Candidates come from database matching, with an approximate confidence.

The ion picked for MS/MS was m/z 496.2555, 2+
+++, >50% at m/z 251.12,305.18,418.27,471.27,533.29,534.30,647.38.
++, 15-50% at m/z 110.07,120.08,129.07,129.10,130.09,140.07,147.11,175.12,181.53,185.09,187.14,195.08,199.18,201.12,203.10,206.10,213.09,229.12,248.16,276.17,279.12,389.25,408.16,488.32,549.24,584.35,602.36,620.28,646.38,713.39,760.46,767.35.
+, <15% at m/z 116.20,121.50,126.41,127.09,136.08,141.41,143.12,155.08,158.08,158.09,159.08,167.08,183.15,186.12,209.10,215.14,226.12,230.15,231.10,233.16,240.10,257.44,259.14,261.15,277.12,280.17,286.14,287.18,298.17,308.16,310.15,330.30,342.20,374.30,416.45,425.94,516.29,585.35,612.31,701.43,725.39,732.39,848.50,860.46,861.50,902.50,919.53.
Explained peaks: y1 +R = 175.12 | y5 = 471.27 | y6 +I = 584.35 | y7 +E = 713.39 | y8 +F = 860.46 | b2 +MF = 279.12 | b3 +E = 408.16 | y1-NH3 = 158.09 | a2 = 251.12 | Imm-F = 120.08
ID: MFEIPAGAR
Certainty: 98%
Runners-up: n/a
Modified residues: none
Formula: C44H70N12O12S
Theoretical neutral mass: 990.4957 Da
Precursor mass error: +0.8 ppm
Protein's organism: Mus musculus
Precursor neutral mass: 990.496 Da
Order not shown by the fragments: P5-A8
Probably co-isolated: ETLIDLGTK, 2+, precursor 495.28. Ions: y1 = 147.11 | b2 = 231.10 | y2 = 248.16 | y3 = 305.18 | y4 = 418.27 | y5 = 533.29 | y6 = 646.38

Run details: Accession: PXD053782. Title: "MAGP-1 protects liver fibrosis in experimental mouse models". The biological source of the sample is Mus musculus. Proteins were cut into peptides with trypsin. Run on LTQ Orbitrap Elite, fragmented with HCD.